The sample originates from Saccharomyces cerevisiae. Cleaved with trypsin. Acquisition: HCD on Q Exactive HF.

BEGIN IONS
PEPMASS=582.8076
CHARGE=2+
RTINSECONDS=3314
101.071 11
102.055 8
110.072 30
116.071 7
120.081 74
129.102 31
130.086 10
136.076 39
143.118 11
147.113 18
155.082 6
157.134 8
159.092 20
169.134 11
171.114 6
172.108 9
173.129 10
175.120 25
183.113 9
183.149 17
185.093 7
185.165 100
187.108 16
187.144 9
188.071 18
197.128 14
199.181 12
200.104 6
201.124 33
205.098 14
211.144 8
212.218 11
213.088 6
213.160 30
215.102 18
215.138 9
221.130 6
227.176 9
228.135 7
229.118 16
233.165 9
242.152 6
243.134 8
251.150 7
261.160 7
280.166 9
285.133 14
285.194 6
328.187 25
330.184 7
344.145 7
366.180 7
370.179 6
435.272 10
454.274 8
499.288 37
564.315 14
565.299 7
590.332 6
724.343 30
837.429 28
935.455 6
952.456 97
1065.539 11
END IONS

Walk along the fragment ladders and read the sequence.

Given a precursor m/z of 582.8076 and a charge of 2+, the neutral mass equals 1163.601 Da.

y ladder as read from the C-terminus, with water plus a proton (19.018) as the base:
y1 175.120: +156.102 = R
y3 435.272: +260.152 = maybe F + L/I; order not shown
y4 564.315: +129.043 = E
y5 724.343: +160.028 = C(+57.02)
y6 837.429: +113.086 = L/I
y7 952.456: +115.027 = D
y8 1065.539: +113.083 = L/I
MH+ exceeds the last y ion by 99.07, corresponding to V

b ladder from the N-terminus, baseline proton = 1.007:
b2 213.160: +212.153 = maybe L/I + V; order not shown
b3 328.187: +115.027 = D

Together the steps give VLDLC[Carbamidomethyl]E[260.152]R, with each open stretch written as its mass. Mass does not tell L from I, so L stands for either.

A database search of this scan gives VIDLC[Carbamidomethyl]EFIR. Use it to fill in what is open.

FI weighs 260.152, for the gap of 260.152.
The peptide's calculated mass is 1163.601 Da.

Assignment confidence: 0.99
Fragment matches: y1 +R at 175.120 | y3 +FI at 435.272 | y4 +E at 564.315 | y5 +C[Carbamidomethyl] at 724.343 | y6 +L at 837.429 | y7 +D at 952.456 | y8 +I at 1065.539 | b2 +VI at 213.160 | b3 +D at 328.187 | a2 at 185.165 | internal-ID-CO at 201.124 | internal-ID at 229.118 | internal-FI-CO at 233.165 | internal-FI at 261.160 | immonium E at 102.055 | immonium F at 120.081